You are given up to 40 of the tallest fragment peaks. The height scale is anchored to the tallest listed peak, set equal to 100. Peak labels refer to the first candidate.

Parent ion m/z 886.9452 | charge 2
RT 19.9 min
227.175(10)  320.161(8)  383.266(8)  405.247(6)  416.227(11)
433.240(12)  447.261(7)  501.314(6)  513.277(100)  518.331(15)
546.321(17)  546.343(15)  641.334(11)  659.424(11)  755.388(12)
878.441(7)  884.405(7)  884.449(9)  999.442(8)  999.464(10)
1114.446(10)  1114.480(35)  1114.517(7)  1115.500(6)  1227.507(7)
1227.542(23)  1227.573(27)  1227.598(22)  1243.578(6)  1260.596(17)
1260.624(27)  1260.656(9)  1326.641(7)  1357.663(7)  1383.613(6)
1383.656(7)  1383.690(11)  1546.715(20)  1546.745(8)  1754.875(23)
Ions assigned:
  227.175 b2
  320.161 YGV internal
  416.227 y4
  447.261 b4
  513.277 y5
  518.331 a5
  546.321 b5
  641.334 y6
  659.424 b6
  755.388 y7
  878.441 p-NH3^2
  884.405 y8
  999.442 y9
  1114.480 y10
  1227.573 y11
  1243.578 b11-NH3
  1260.624 b11
  1326.641 y12
  1357.663 b12
  1383.656 y13
  1546.715 y14
Possible peptides:
#1 LLYGVIDDENQPPGSR 0.99
Chemical formula: C77H121N21O27
Precursor error: +1.0 ppm
Matched intensity: 63%
Cleavages seen: 11 of 15

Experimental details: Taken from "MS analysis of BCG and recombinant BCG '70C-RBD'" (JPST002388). Conditions of this sample: organism: Mycobacterium bovis BCG; medium: Sauton medium; extract: SDS-PAGE gel band, in-gel trypsin digest. The proteins underwent trypsin digestion. Instrument: TripleTOF 5600.